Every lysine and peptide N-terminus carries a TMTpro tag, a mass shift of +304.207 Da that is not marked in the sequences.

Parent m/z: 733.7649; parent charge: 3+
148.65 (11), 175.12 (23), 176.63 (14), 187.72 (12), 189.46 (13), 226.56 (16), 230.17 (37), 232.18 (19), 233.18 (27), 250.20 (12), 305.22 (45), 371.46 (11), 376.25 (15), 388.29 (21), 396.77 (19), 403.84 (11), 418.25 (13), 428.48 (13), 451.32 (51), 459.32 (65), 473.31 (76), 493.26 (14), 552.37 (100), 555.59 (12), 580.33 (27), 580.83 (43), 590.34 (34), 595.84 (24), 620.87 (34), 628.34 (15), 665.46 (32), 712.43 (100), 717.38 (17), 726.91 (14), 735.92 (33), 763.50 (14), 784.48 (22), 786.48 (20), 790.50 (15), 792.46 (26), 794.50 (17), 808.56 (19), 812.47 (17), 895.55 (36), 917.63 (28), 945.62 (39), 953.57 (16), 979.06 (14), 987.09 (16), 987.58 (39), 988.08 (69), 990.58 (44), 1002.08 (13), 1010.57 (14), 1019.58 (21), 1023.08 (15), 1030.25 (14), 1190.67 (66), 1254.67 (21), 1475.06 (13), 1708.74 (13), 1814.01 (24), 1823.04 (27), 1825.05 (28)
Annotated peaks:
- 451.32: y_1 +K
- 552.37: y_2 +T
- 665.46: y_3 +I
- 794.50: y_4 +E
- 895.55: y_5 +T
- 1010.57: y_6 +D
- 1254.67: y_8 +PM[Oxidation]
- 376.25: b_1 +A
- 808.56: b_2 +K
- 945.62: b_3 +H
- 473.31: b_3^2
- 1190.67: y_8-CH4SO
- 917.63: a_3
- 712.43: p-CH4SO^3
- 305.22: whole tag
Putative peptide: AKHPM[Oxidation]DTEITK
Confidence: 99%
Competing matches: none
Explained intensity: 38%; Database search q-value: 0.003; Protein's organism: Mus musculus; Neutral mass: 2198.273 Da

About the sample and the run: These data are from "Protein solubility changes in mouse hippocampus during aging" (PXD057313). Material from Mus musculus was analysed. The study examines how protein solubility changes in the mouse hippocampus during aging, profiling soluble and insoluble protein fractions. Samples from different ages and fractions were labelled with 18-plex TMT, pooled, and fractionated by basic pH reverse phase chromatography, so each run holds all conditions. Recorded for this sample: run type: fraction series; material: hippocampus; fraction: 6. Digestion protease: trypsin. Instrument: Orbitrap Exploris 480 (fragmentation by HCD).